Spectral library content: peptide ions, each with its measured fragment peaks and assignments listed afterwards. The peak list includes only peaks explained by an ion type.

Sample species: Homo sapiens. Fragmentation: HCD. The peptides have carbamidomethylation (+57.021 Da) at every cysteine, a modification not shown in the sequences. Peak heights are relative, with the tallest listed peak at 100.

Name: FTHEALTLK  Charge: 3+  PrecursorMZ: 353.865
120.081 [100] immonium F
110.071 [67] immonium H
147.112 [23] y1
129.102 [17] y1-18
239.113 [16] int(TH)
130.086 [16] y1-17
456.760 [15] y8^2
674.406 [13] y6
406.236 [12] y7^2
361.242 [10] y3
267.107 [9] int(HE)
260.197 [9] y2
187.143 [7] int(LT-28)
102.055 [7] immonium E
586.259 [7] b5
368.155 [5] int(THE)
448.236 [5] b8-18^2
515.223 [5] b4
474.325 [4] y4
386.179 [4] b3
215.139 [4] int(LT)
185.128 [4] int(AL)
545.363 [4] y5
211.118 [3] int(TH-28)
249.097 [3] int(HE-18)
447.753 [3] y8-18^2
699.339 [3] b6
221.103 [2] int(TH-18)
197.128 [2] int(LT-18)
320.135 [1] int(HEA-18)
415.217 [1] int(EALT)
558.266 [1] a5
338.145 [1] int(HEA)
Reliability: 99%